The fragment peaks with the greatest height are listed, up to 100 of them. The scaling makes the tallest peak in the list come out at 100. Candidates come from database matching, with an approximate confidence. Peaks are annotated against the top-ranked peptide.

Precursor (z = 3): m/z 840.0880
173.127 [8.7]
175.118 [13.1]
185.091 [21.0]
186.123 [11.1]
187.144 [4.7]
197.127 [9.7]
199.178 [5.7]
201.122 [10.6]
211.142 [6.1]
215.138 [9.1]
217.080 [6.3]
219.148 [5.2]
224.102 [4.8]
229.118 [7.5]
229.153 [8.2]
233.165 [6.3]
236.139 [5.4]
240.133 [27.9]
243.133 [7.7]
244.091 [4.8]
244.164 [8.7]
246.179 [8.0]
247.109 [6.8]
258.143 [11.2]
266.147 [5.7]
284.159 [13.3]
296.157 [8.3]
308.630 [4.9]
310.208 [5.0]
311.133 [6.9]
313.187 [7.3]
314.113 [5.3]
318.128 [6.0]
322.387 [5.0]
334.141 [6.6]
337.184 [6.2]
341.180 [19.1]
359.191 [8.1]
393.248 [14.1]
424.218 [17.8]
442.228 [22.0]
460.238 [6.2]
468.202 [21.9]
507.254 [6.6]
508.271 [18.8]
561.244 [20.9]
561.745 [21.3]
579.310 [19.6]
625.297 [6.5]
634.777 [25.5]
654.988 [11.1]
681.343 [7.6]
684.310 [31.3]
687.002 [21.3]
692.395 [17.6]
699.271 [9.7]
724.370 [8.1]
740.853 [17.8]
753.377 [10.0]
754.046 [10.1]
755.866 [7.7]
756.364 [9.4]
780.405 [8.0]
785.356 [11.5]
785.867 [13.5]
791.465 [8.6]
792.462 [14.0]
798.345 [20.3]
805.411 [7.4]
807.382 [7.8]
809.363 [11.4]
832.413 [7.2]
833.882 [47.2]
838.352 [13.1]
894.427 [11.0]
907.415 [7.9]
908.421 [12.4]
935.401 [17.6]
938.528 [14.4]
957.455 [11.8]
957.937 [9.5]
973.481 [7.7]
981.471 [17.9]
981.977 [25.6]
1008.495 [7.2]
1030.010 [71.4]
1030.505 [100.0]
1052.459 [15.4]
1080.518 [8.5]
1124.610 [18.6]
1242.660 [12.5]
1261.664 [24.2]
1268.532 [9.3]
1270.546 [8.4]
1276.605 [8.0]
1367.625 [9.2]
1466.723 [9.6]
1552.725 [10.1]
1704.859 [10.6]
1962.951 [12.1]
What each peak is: {"y2 +VK": 246.18, "y3 +F": 393.25, "y3++": 197.13, "y4 +D": 508.27, "y5 +A": 579.31, "y6 +L": 692.40, "y7 +V": 791.47, "y8 +F": 938.53, "y9 +W": 1124.61, "y10 +H": 1261.66, "y14": 1704.86, "y16++ +PC(cam)": 981.47, "y17++ +P": 1030.01, "y18++ +T": 1080.52, "b3 +GSL": 258.14, "b4 +T": 359.19, "b5 +T": 460.24, "y2-NH3": 229.15, "b3-H2O": 240.13, "b4-H2O": 341.18, "b5-H2O": 442.23, "internal TPP": 296.16, "internal PPC(cam)TEN": 699.27, "y16++ isotope": 981.98, "y17++ isotope": 1030.51}
Suggested sequence: GSLTTPPC(cam)TENVHWFVLADFVK, probability 99%
Mods: carbamidomethylation on C8
Chemical formula: C116H172N28O33S
Theoretical neutral mass: 2517.2362 Da
Error: +2.4 ppm
Matched intensity: 38%
Bonds covered: 14 of 21
Species: Homo sapiens

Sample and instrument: The specimen is from Homo sapiens. Salivary proteins methanol/chloroform precipitated, FASP trypsin digestion, C18 desalting; nanoLC C18 (60 min 6-40% acetonitrile gradient) on Q Exactive Orbitrap, top-10 data-dependent acquisition, positive mode. Recorded for this sample: material: saliva. Protease used: trypsin. These are HCD spectra acquired on Q Exactive.